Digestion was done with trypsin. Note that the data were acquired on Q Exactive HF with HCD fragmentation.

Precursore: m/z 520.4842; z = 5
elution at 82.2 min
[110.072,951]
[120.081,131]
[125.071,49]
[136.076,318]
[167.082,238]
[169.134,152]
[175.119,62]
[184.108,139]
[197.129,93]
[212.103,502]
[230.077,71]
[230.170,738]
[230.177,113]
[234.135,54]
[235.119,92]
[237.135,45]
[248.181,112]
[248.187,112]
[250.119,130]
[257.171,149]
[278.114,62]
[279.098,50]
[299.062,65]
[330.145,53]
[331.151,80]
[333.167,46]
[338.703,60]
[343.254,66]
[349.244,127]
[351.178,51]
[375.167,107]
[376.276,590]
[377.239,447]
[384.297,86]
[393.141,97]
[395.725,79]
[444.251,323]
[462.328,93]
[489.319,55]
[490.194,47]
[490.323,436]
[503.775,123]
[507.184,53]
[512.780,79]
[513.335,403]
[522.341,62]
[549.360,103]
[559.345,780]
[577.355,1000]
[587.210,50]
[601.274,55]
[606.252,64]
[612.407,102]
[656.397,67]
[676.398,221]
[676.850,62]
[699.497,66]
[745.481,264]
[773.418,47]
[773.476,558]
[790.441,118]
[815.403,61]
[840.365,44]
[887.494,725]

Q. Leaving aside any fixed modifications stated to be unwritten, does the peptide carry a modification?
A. Yes. The peptide carries the following: a TMT 6/10/11-plex tag on the N-terminus and a TMT 6/10/11-plex tag on K18.

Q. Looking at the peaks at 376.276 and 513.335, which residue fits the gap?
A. The spacing of 137.059 matches histidine (H), whose residue mass is 137.059.

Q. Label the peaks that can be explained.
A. y1 +K[TMT6plex] 376.276; y2 +H 513.335; y2++ 257.171; y3 +Y 676.398; y3++ 338.703; y4 +N 790.441; y4++ 395.725; y5 +P 887.494; y5++ 444.251; y6++ +H 512.780; y9++ +DNV 676.850; y11++ +NY 815.403; b1 +[TMT6plex]-F 377.239; b2 +L 490.323; b3 +S 577.355; b5 +PV 773.476; y4-NH3 773.418; b3-H2O 559.345; b4-H2O 656.397; a1 349.244; a2 462.328; a3 549.360; a5 745.481; int PV-CO 169.134; int PN-CO 184.108; int PV 197.129; int PN 212.103; int DN 230.077; int HP 235.119; int VH 237.135; int NY-CO 250.119; int NY 278.114; int YD 279.098; int NVH 351.178; int PNY 375.167; int NYD 393.141; int PNYD 490.194; int NYDN 507.184; imm(H) 110.072; imm(F) 120.081; imm(Y) 136.076; cleaved tag 230.170

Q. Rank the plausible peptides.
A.
1. [TMT6plex]-FLSPVVPNYDNVHPNYHK[TMT6plex]: 99%

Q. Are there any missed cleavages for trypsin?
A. Count: 0.

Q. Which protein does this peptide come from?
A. Eukaryotic translation initiation factor 3 subunit L (EIF3L, Q9Y262), residues 420 to 437.

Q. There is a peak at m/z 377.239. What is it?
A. The ion b1 accounts for m/z 377.239: the first residue (F), charge 1+.

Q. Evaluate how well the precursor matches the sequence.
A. Referenced to the computed m/z of 520.4832, the error is +1.9 ppm.